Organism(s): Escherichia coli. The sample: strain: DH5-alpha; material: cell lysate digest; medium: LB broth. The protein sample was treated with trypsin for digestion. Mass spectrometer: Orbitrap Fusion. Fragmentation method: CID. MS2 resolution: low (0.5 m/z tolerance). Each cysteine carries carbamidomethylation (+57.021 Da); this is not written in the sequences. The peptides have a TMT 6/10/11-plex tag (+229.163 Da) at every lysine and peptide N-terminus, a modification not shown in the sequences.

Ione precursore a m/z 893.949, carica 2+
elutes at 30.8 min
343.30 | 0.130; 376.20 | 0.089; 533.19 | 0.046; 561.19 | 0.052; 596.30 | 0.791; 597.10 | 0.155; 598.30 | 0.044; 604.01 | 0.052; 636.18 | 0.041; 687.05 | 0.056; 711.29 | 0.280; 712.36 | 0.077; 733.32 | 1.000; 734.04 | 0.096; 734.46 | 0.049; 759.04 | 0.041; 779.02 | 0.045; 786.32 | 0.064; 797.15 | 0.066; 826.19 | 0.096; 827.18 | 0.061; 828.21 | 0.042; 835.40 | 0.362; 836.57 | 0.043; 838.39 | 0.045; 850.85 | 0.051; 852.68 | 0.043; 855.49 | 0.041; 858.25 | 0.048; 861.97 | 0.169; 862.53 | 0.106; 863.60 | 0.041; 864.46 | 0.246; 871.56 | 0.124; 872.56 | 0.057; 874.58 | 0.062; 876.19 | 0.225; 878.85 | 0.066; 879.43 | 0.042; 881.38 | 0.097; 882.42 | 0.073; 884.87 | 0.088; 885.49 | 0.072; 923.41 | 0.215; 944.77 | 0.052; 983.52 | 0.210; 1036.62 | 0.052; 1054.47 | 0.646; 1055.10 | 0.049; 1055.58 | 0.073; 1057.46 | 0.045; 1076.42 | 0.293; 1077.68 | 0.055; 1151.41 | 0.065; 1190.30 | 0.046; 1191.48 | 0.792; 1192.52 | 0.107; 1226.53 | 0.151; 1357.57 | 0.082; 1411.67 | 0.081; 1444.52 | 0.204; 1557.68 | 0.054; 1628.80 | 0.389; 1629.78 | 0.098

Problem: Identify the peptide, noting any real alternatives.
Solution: ISMGDMPDDGYK (confidence 99%)

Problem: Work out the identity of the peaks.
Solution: 376.20 -> y1, 596.30 -> y3, 711.29 -> y4, 826.19 -> y5, 923.41 -> y6, 1054.47 -> y7, 1226.53 -> y9, 1357.57 -> y10, 1444.52 -> y11, 343.30 -> b1, 561.19 -> b3, 733.32 -> b5, 864.46 -> b6, 1076.42 -> b8, 1191.48 -> b9, 1411.67 -> b11, 1151.41 -> y8-H2O, 533.19 -> a3, 884.87 -> p-H2O++, 712.36 -> y4 13C, 827.18 -> y5 13C, 1192.52 -> b9 13C

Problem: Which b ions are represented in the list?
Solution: b1, b3, b5, b6, b8, b9 and b11.

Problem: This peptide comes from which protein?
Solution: Putative glucose-6-phosphate 1-epimerase (yeaD, P39173), residues 250 to 261.